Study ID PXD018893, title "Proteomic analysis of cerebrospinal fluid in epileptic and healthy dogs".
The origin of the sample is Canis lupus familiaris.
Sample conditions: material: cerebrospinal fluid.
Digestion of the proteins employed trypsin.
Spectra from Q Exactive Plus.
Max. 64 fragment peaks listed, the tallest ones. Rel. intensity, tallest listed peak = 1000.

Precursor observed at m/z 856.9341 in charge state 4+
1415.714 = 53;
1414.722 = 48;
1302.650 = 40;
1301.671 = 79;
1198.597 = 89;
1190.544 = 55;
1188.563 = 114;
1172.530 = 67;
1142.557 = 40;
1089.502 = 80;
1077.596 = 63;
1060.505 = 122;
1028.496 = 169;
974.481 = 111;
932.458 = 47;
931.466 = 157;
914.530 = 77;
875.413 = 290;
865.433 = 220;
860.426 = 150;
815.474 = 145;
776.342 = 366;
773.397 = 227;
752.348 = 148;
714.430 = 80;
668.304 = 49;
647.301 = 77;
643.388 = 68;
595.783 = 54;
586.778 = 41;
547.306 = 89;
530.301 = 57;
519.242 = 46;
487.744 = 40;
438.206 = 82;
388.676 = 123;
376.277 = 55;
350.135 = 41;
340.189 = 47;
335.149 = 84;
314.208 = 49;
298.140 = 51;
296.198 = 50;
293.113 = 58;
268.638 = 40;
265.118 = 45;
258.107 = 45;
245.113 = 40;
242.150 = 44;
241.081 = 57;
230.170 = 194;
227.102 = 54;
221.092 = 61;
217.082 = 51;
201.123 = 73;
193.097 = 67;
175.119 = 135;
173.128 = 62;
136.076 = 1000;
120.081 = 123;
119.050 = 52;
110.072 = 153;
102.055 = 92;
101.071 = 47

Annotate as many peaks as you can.
y1 +R: 175.119
y2 +C(cam): 335.149
y4 +LV: 547.306
y6 +PE: 773.397
y7 +S: 860.426
y8 +A: 931.466
y9 +E: 1060.505
y10 +Q: 1188.563
y12 +LL: 1414.722
b2 +(tmt)-EC(cam): 519.242
b3 +Q: 647.301
b4 +E: 776.342
b5 +V: 875.413
b6 +V: 974.481
b7 +D: 1089.502
b8 +T: 1190.544
b8-H2O: 1172.530
int(SI-CO): 173.128
int(YG-CO): 193.097
int(SI): 201.123
int(DT): 217.082
int(YG): 221.092
int(PE): 227.102
int(LQ): 242.150
int(QE): 258.107
int(TY): 265.118
int(SIL-H2O): 296.198
int(SIL): 314.208
int(PEL): 340.189
Q immonium: 101.071
E immonium: 102.055
Y immonium: 136.076
intact tag: 230.170
y12 iso1: 1415.714

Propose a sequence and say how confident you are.
(tmt)-EC(cam)QEVVDTYGSSILSILLQEASPELVC(cam)R
Confidence: 99%